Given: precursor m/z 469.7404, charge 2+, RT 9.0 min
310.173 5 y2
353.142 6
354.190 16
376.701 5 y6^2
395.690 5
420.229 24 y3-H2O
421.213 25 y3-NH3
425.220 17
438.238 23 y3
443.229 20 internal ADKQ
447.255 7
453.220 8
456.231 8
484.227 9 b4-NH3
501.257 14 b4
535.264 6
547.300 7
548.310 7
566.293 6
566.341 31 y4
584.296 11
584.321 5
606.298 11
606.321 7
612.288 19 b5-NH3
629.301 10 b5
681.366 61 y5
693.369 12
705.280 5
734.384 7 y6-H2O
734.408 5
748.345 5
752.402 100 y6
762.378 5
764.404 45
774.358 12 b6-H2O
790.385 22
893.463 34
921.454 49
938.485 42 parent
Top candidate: WADKQYK
Posterior probability: 99%
Modifications: none; Molecular formula: C44H63N11O12; Error: +0.5 ppm; Explained intensity: 57%; Bond coverage: 5 of 6; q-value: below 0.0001; From protein: Small ribosomal subunit protein uS12y (RPS23B, P49201); Precursor neutral mass: 937.466 Da; Order taken from the database: Y6-K7

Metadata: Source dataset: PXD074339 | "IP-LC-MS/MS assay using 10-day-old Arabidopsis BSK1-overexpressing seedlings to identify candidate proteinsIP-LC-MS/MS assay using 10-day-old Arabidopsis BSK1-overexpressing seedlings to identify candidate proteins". Taxon: Arabidopsis thaliana. The peptides result from digestion with trypsin. For these measurements the instrument was timsTOF Pro and fragmentation was done by CID.